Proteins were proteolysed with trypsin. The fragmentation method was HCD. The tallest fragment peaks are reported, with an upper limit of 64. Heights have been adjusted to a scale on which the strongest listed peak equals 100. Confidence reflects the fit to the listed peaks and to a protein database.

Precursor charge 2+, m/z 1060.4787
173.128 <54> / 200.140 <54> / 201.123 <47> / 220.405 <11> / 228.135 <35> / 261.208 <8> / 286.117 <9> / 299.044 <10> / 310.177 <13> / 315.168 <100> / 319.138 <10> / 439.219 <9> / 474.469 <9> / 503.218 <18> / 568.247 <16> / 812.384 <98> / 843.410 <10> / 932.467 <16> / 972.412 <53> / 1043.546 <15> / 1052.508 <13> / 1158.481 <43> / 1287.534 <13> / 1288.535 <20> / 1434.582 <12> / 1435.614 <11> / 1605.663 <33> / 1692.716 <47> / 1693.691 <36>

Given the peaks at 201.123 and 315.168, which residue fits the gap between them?
Difference 114.045, in line with asparagine (N) (residue mass 114.043).

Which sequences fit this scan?
SINISGNFEWC[Carbamidomethyl]PFEEYK
Confidence: very high, 99%

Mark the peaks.
310.177 [y2] | 439.219 [y3] | 812.384 [y6] | 972.412 [y7] | 1158.481 [y8] | 1287.534 [y9] | 1434.582 [y10] | 1605.663 [y12] | 1692.716 [y13] | 201.123 [b2] | 315.168 [b3] | 173.128 [a2] | 200.140 [int IN-CO] | 228.135 [int IN] | 319.138 [int GNF] | 1288.535 [y9 isotope]